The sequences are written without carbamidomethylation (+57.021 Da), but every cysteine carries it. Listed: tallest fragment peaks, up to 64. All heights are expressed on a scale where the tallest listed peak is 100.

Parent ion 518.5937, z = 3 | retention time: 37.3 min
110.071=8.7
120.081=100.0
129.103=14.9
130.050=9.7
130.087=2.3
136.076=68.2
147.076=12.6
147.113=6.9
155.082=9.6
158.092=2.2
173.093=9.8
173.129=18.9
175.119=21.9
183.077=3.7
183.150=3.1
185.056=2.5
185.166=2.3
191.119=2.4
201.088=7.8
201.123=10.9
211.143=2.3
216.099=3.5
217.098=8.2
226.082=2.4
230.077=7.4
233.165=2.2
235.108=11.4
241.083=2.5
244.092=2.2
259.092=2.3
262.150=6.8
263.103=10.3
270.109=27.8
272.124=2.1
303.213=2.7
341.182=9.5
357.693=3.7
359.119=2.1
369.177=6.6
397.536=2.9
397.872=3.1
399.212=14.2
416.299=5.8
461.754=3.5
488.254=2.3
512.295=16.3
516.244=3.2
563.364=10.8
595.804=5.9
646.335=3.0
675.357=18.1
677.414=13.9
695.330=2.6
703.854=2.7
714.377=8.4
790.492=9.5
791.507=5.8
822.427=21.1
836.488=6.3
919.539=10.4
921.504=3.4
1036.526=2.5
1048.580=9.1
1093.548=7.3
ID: FDNEEELNFLKR 99%
Modifications: none
Molecular formula: C69H104N18O23
Monoisotopic mass: 1552.7522 Da
From protein: C-type lectin domain family 2, member f (Clec2f, F5CSM8)
Residues whose order the peaks leave open: N3-E4
Matched peaks: immonium F 120.081, y1+ 175.119, y5+ 677.414, a2+ 235.108, y4+ 563.364, y7+ 919.539, b2+ 263.103, y6+ 790.492, y8+ 1048.580, y3+ 416.299, y10++ 646.335, y2+ 303.213, y11++ 703.854, y11-NH3++ 695.330, y1-NH3+ 158.092, int. DNE 359.119

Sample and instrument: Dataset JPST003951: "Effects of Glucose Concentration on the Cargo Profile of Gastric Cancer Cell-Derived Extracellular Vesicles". Species sampled: Mus musculus. The sample: strain: GAN-KP gastric cancer cells; material: extracellular vesicles from conditioned medium. Protein cleavage by trypsin. Spectra from Q Exactive.